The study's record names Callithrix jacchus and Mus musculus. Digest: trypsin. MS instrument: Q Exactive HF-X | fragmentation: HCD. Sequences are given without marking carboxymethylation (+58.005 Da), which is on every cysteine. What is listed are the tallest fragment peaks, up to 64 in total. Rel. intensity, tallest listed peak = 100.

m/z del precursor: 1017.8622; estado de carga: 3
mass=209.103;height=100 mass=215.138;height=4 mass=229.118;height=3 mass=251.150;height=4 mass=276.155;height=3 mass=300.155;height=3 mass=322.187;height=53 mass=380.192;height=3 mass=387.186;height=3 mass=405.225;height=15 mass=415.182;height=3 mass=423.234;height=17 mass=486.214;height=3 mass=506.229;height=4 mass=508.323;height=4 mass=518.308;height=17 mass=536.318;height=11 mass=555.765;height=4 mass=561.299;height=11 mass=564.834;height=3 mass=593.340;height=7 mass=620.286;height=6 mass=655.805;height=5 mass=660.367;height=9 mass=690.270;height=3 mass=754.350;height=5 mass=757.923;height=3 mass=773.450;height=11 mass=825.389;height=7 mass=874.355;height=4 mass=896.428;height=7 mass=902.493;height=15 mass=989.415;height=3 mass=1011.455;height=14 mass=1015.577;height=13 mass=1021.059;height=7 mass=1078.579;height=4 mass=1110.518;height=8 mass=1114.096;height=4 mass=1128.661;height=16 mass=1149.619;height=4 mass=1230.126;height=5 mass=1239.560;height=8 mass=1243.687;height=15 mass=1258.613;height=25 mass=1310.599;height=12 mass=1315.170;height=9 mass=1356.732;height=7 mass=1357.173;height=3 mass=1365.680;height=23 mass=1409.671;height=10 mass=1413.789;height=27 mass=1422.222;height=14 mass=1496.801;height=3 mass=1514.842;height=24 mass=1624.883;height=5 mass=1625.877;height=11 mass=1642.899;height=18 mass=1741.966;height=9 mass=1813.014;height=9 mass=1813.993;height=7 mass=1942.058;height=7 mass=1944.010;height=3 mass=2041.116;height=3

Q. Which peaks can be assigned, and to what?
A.
y2 276.155
y4 561.299
y5 660.367
y6 773.450
y7 902.493
y8 1015.577
y9 1128.661
y9^2+ 564.834
y10 1243.687
y12 1413.789
y13 1514.842
y13^2+ 757.923
y14 1642.899
y15 1741.966
y16 1813.014
y17 1942.058
y18 2041.116
y18^2+ 1021.059
y19^2+ 1078.579
y20^2+ 1114.096
y21^2+ 1149.619
y22^2+ 1230.126
y24^2+ 1315.170
b2 209.103
b3 322.187
b4 423.234
b5 536.318
b6 593.340
b7 754.350
b8 825.389
b9 896.428
b10 1011.455
b10^2+ 506.229
b11 1110.518
b11^2+ 555.765
b12 1239.560
b12^2+ 620.286
b13 1310.599
b13^2+ 655.805
b14 1409.671
y3-H2O 387.186
y14-H2O 1624.883
y14-NH3 1625.877
y25-NH3^2+ 1357.173
b4-H2O 405.225
b5-H2O 518.308
a5 508.323
internal IT 215.138
internal VE 229.118
internal HI 251.150
internal VEA 300.155
internal ADVE 415.182

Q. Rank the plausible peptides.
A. AHITLGCAADVEAVQTGLDLLEIVREEK
Match confidence: very high, 99%

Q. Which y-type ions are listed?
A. y2, y4, y5, y6, y7, y8, y9, y10, y12, y13, y14, y15, y16, y17, y18, y19, y20, y21, y22 and y24.